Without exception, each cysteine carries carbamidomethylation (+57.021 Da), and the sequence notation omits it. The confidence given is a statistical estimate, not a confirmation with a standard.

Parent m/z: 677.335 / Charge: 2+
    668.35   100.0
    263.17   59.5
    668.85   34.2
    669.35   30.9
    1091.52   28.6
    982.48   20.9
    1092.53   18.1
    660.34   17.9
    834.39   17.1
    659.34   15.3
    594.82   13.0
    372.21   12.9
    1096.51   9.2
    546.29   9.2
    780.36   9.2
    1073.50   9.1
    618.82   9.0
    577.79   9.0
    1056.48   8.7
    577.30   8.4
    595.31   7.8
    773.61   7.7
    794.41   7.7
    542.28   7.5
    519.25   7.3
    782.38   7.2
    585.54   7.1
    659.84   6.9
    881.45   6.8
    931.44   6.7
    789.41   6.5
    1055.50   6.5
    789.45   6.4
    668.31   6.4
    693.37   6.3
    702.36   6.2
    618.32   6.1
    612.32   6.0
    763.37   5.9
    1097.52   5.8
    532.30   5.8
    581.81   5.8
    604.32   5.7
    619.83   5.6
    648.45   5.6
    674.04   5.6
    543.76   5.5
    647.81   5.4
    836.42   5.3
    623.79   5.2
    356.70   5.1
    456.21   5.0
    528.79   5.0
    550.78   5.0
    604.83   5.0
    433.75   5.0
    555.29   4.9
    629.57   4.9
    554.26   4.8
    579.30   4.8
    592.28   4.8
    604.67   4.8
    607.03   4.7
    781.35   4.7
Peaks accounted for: y2+ +PF 263.17 | y6+ 693.37 | y7+ +T 794.41 | y8+ +S 881.45 | y9+ +T 982.48 | y10+ +N 1096.51 | b3+ +EKN 372.21 | b7+ 789.41 | b10+ +TSN 1091.52 | b10++ 546.29 | b11++ +P 594.82 | b4-NH3+ 456.21 | b5-H2O+ 542.28 | b10-H2O+ 1073.50 | a5+ 532.30 | p-H2O++ 668.35 | b10+ isotope 1092.53 | y10+ isotope 1097.52
Proposed peptide: EKNTSTKTSNPF
How sure: 99%
Theoretical neutral mass: 1352.6572 Da
From protein: Reticulon-4 (RTN4, Q9NQC3)
Precursor neutral mass: 1352.655 Da
Cleavage: one end was not made by the enzyme
Order not fixed by the main ion series: E1-K2, T8-N10

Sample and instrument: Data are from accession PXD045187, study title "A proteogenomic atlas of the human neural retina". Sample organism: Homo sapiens. Proteins were subjected to digestion with chymotrypsin. Instrument: timsTOF Pro 2. Fragments were measured at unit resolution, so match them within 0.5 m/z.